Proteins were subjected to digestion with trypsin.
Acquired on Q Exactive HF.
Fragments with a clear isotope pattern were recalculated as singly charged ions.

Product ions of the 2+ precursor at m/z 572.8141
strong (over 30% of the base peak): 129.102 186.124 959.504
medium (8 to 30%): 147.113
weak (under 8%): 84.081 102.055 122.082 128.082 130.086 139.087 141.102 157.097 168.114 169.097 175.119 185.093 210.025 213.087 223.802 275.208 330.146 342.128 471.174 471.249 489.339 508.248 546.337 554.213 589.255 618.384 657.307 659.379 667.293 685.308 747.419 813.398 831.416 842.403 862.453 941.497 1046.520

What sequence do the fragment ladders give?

The precursor is at m/z 572.8141, its charge is 2+, and its neutral mass is 1143.614 Da.

y-ion ladder, read starting at the C-terminus, from H2O plus a proton (19.018):
y1 147.113: +128.095 = K
y2 275.208: +128.095 = K
y4 489.339: +214.131 = a gap, perhaps L/I + T
y5 618.384: +129.045 = E
y6 747.419: +129.035 = E
y7 862.453: +115.034 = D
y8 959.504: +97.051 = P
Remaining mass between the last y ion and MH+: 185.12 = a gap, perhaps G + K

The steps fix (185.12 Da)PDEE(214.131 Da)KK, where a mass stands for residues that they leave open.

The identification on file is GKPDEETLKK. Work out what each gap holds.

GK weighs 185.116, for the gap of 185.12.
TL weighs 214.132, for the gap of 214.131.
Its calculated mass is 1143.614 Da, and the precursor gives 1143.614.

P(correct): 99%
Ion assignments: 147.11 is y1, 275.21 is y2, 489.34 is y4, 618.38 is y5, 747.42 is y6, 862.45 is y7, 959.50 is y8, 186.12 is b2, 129.10 is y1-18, 130.09 is y1-17, 941.50 is y8-18, 471.25 is y8-18^2+, 168.11 is b2-18, 169.10 is b2-17, 185.09 is internal PD-28, 213.09 is internal PD, 342.13 is internal PDE, 471.17 is internal PDEE, 685.31 is internal PDEETL, 84.08 is imm. K-17, 102.06 is imm. E